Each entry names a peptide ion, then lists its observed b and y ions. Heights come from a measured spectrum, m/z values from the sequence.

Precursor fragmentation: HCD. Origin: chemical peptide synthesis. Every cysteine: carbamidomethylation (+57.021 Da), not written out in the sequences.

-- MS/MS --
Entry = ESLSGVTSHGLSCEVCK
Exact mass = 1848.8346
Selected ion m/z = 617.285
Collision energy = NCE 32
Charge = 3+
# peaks
147.113   255 = y1+, 217.082   120 = b2+, 307.143   377 = y2+,
330.166   23 = b3+, 406.212   107 = y3+, 535.254   40 = y4+,
545.244   376 = y9++, 573.288   43 = b6+, 588.760   173 = y10++,
639.284   443 = y11++, 688.818   152 = y12++, 695.285   66 = y5+,
717.329   632 = y13++, 760.845   1000 = y14++, 782.317   188 = y6+,
817.387   164 = y15++, 852.372   17 = b16++, 860.903   62 = y16++,
895.401   69 = y7+, 952.423   355 = y8+, 1089.482   110 = y9+,
1176.514   87 = y10+, 1277.561   46 = y11+

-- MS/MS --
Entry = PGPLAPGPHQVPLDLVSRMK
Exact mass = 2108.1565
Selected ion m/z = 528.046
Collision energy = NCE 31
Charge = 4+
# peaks
147.113   279 = y1+, 155.081   448 = b2+, 310.681   194 = y5++,
365.218   103 = b4+, 367.223   238 = y6++, 424.737   81 = y7++,
434.254   74 = y3+, 436.255   280 = b5+, 476.754   310 = b10++,
521.286   1000 = y4+, 526.288   807 = b11++, 526.292   807 = y14+++,
529.805   188 = y9++, 558.643   380 = y15+++, 574.814   57 = b12++,
582.322   240 = y16+++, 590.330   86 = b7+, 620.017   68 = y17+++,
620.355   705 = y5+, 631.356   114 = b13++, 652.368   182 = y18+++,
688.870   710 = b14++, 733.439   156 = y6+, 745.412   152 = b15++,
788.935   83 = y14++, 837.461   736 = y15++, 838.462   350 = b17++,
848.466   293 = y7+, 872.980   153 = y16++, 1051.568   87 = b11+,
1058.603   144 = y9+

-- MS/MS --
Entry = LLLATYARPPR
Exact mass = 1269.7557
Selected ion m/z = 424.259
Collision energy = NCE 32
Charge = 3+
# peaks
175.119   39 = y1+, 227.175   102 = b2+, 263.166   6 = y4++,
272.172   3 = y2+, 298.685   6 = y5++, 340.259   4 = b3+,
369.224   65 = y3+, 380.217   15 = y6++, 430.741   78 = y7++,
466.259   275 = y8++, 522.801   1000 = y9++, 525.326   4 = y4+,
579.343   302 = y10++, 596.363   9 = y5+, 759.426   8 = y6+,
860.474   15 = y7+, 931.511   9 = y8+

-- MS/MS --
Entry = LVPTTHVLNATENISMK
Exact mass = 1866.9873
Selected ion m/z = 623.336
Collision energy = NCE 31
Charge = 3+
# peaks
147.113   210 = y1+, 213.160   363 = b2+, 278.153   32 = y2+,
325.187   33 = b6++, 365.185   192 = y3+, 411.705   34 = y7++,
592.312   119 = y5+, 678.851   123 = y12++, 721.355   258 = y6+,
729.375   113 = y13++, 779.898   157 = y14++, 822.403   274 = y7+,
828.425   1000 = y15++, 893.440   134 = y8+, 1007.483   272 = y9+,
1120.567   286 = y10+, 1219.635   139 = y11+

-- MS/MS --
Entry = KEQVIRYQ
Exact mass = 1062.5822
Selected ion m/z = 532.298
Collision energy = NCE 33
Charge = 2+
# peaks
147.076   375 = y1+, 243.140   8 = b4++, 258.145   198 = b2+,
290.166   6 = y4++, 310.140   155 = y2+, 339.700   6 = y5++,
377.732   116 = b6++, 386.203   116 = b3+, 403.730   20 = y6++,
459.264   94 = b7++, 466.241   347 = y3+, 485.272   96 = b4+,
579.325   569 = y4+, 598.356   55 = b5+, 678.393   519 = y5+,
754.457   66 = b6+, 806.452   1000 = y6+, 935.495   944 = y7+

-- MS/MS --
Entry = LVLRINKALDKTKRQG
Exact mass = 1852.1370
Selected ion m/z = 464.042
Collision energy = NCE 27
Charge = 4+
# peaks
213.160   70 = b2+, 241.676   5 = b4++, 295.174   11 = y5++,
339.533   5 = y9+++, 359.222   52 = y6++, 360.199   5 = y3+,
382.231   3 = y10+++, 416.735   14 = y7++, 419.287   5 = b7++,
454.806   9 = b8++, 473.277   35 = y8++, 482.345   3 = b4+,
488.294   13 = y4+, 508.796   63 = y9++, 509.974   28 = y13+++,
547.669   1000 = y14+++, 568.861   15 = b10++, 572.844   16 = y10++,
580.692   434 = y15+++, 589.342   28 = y5+, 629.865   4 = y11++,
632.909   8 = b11++, 686.407   5 = y12++, 709.472   6 = b6+,
717.437   10 = y6+, 832.464   9 = y7+, 945.548   5 = y8+